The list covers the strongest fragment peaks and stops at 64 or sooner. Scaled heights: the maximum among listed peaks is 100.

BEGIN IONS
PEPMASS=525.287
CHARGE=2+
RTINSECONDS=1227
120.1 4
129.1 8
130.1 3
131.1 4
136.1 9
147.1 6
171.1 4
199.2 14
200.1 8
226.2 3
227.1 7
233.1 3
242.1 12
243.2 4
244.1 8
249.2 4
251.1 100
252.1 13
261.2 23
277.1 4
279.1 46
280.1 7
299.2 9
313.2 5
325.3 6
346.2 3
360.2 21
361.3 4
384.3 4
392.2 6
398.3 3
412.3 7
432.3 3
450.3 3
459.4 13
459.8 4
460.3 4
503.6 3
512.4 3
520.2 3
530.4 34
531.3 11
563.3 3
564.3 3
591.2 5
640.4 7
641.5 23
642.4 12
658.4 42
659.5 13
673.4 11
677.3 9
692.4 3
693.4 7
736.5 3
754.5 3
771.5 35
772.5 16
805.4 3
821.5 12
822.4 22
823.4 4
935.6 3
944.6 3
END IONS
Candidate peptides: {"DYLQAVVNK": 0.99}
Chemical formula: C47H76N12O15
Monoisotopic mass: 1048.5553 Da
Backbone bonds with an ion: 6 of 8
Residues whose order the peaks leave open: D1-Y2, V7-N8
Matched peaks: a2 at 251.1, b2 at 279.1, y6 at 658.4, y7 at 771.5, y5 at 530.4, y6-NH3 at 641.5, y2 or b2-H2O at 261.2, y3 at 360.2, y7 M+1 at 772.5, y6 M+1 at 659.5, y4 at 459.4, y6-NH3 M+1 at 642.4, b6-NH3 at 673.4, y5 M+1 at 531.3, immonium Y at 136.1, y2-NH3 at 244.1, y1-H2O at 129.1, y6-H2O at 640.4, y1 at 147.1, b3 at 392.2, b5 at 591.2, y3 M+1 at 361.3, y7-NH3 at 754.5, b4 at 520.2, y5-H2O at 512.4, a5 at 563.3

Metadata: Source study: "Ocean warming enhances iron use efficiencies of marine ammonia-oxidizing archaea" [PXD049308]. Sample: Nitrosopumilus maritimus SCM1. Experimental condition: strain: SCM1; material: whole cells; medium: trace metal clean medium with 1 mM ammonia. The digesting enzyme was trypsin. Instrument for these spectra: Orbitrap Fusion. Expect fragment mass errors of up to 0.5 m/z.